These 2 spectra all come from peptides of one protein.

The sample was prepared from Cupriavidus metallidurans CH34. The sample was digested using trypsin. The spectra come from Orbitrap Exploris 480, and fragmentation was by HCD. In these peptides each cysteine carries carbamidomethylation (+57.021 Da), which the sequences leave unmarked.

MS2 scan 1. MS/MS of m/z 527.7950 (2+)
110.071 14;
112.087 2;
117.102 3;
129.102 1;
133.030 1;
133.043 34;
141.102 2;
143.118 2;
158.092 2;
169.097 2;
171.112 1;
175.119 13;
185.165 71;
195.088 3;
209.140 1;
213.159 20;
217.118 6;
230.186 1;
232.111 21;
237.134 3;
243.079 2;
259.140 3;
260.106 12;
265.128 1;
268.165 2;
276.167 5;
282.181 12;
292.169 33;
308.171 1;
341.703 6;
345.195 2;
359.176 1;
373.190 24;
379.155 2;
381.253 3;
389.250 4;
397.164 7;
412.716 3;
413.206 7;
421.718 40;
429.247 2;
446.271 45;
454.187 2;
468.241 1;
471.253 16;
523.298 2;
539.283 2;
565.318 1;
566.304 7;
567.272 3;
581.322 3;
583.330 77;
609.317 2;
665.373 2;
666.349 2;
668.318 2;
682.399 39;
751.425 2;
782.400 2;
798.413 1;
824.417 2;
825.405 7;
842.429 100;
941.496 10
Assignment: LVCVHGLTR
How sure: 0.99
Alternatives: none in contention
Annotated peaks:
- y1, 175.119
- y2, 276.167
- y3, 389.250
- y4, 446.271
- y5, 583.330
- y5++, 292.169
- y6, 682.399
- y6++, 341.703
- y7, 842.429
- y7++, 421.718
- y8, 941.496
- y8++, 471.253
- b2, 213.159
- b3, 373.190
- b5, 609.317
- y1-NH3, 158.092
- y2-NH3, 259.140
- y4-NH3, 429.247
- y5-H2O, 565.318
- y5-NH3, 566.304
- y6-NH3, 665.373
- y7-H2O, 824.417
- y7-NH3, 825.405
- y7-H2O++, 412.716
- y7-NH3++, 413.206
- a2, 185.165
- a3, 345.195
- a5, 581.322
- int GL-CO, 143.118
- int GL, 171.112
- int HG, 195.088
- int VH-CO, 209.140
- int VC-CO, 232.111
- int VH, 237.134
- int VC, 260.106
- int HGL, 308.171
- int VCV, 359.176
- int CVH, 397.164
- int CVHG, 454.187
- immonium H, 110.071
- immonium R-NH3, 112.087
- immonium C(cam), 133.043

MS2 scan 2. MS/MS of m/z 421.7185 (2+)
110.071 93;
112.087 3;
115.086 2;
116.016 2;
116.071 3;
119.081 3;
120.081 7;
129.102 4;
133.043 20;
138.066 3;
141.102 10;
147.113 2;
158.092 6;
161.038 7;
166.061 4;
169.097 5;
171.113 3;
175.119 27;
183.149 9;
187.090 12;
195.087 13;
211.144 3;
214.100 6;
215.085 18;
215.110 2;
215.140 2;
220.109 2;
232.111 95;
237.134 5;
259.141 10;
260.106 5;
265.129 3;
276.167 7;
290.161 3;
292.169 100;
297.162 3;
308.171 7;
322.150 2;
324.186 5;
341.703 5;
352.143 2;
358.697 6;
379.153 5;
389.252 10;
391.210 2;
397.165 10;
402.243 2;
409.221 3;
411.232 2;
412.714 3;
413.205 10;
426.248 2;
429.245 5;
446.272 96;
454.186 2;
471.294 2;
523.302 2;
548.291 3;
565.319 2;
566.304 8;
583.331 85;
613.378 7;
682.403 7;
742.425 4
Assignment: CVHGLTR
How sure: 0.99
Alternatives: none in contention
Annotated peaks:
- y1, 175.119
- y2, 276.167
- y3, 389.252
- y4, 446.272
- y5, 583.331
- y5++, 292.169
- y6, 682.403
- y6++, 341.703
- b2, 260.106
- b3, 397.165
- b4, 454.186
- y1-NH3, 158.092
- y2-NH3, 259.141
- y4-NH3, 429.245
- y5-H2O, 565.319
- y5-NH3, 566.304
- b3-H2O, 379.153
- a1, 133.043
- a2, 232.111
- prec-H2O++, 412.714
- prec-NH3++, 413.205
- int GL, 171.113
- int HG, 195.087
- int LT, 215.140
- int VH, 237.134
- int HGL, 308.171
- int HGLT, 409.221
- immonium H, 110.071
- immonium R-NH3, 112.087

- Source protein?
  Hydrolase, alpha/beta fold family (Rmet_1157, Q1LP83).

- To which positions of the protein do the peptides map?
  LVCVHGLTR (35-43), CVHGLTR (37-43).

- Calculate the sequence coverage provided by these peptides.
  9 of 293 amino acid residues (3%).